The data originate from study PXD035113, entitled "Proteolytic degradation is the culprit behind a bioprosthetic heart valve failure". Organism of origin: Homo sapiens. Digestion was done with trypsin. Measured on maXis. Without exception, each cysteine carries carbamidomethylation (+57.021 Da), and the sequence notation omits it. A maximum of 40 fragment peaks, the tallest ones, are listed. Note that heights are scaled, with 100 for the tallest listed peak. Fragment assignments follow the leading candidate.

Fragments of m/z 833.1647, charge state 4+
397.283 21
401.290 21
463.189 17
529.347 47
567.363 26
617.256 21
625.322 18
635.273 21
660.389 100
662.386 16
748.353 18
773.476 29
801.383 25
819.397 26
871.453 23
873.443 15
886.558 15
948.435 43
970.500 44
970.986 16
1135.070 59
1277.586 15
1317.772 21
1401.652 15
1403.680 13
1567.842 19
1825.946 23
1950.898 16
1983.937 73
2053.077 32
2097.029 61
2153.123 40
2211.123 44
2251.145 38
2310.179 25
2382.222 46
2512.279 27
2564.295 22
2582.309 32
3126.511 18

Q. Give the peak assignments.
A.
401.290: y3 +LLR
529.347: y4 +Q
660.389: y5 +M
773.476: y6 +I
886.558: y7 +L
1317.772: y11
1567.842: y13 +SY
1825.946: y15 +EE
970.500: y16 2+ +N
2053.077: y17 +L
1135.070: y19 2+ +DT
2382.222: y20 +L
2582.309: y22 +AE
635.273: b6
748.353: b7 +I
819.397: b8 +A
948.435: b9 +E
1277.586: b12 +LDT
2251.145: y19-H2O
2564.295: y22-H2O
617.256: b6-H2O
801.383: b8-H2O

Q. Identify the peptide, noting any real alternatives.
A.
1. TAFDEAIAELDTLNEESYKDSTLIMQLLR (confident)

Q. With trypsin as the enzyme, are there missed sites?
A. 1 in total, after K19.